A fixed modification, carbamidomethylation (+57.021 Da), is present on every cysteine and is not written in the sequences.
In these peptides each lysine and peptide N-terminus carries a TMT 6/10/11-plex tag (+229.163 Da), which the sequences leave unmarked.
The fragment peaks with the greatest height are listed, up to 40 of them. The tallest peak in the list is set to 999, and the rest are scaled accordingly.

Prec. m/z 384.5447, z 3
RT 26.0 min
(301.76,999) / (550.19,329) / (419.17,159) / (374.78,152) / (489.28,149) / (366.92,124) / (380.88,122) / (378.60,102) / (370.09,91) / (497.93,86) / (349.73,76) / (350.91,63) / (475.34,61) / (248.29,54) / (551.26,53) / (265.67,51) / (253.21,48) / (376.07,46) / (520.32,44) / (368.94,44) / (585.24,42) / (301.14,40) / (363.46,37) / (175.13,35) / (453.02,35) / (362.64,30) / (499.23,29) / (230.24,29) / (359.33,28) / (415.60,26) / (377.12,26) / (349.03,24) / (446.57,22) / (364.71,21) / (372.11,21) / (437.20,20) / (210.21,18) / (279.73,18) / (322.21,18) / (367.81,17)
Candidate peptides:
1. RTDMPFR	95%
Calculated monoisotopic mass: 1150.6120 Da
Bonds covered: 3 of 6
Source protein: Alpha-N-acetylgalactosaminidase (Naga, Q9QWR8)
Position in protein: 344-350
Organism: Mus musculus
Observed mass: 1150.612 Da
Residues the ladder does not order: R1-D3, P5-F6
Ion assignments: 175.13 = y_1, 419.17 = y_3, 550.19 = y_4, 301.76 = b_3²⁺, 366.92 = b_4²⁺, 489.28 = b_6²⁺, 374.78 = y_6-H2O²⁺, 378.60 = p-H2O³⁺, 551.26 = y_4 isotope

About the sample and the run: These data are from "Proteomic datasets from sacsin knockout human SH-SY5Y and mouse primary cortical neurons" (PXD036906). Sample source (organism): Mus musculus. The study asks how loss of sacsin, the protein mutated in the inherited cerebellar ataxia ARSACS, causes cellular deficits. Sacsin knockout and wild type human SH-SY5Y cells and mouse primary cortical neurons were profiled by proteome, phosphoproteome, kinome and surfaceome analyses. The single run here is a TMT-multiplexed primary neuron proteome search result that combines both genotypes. Digestion enzyme: trypsin. Fragmentation was done with CID. The fragment scans are low resolution (about ±0.5 m/z).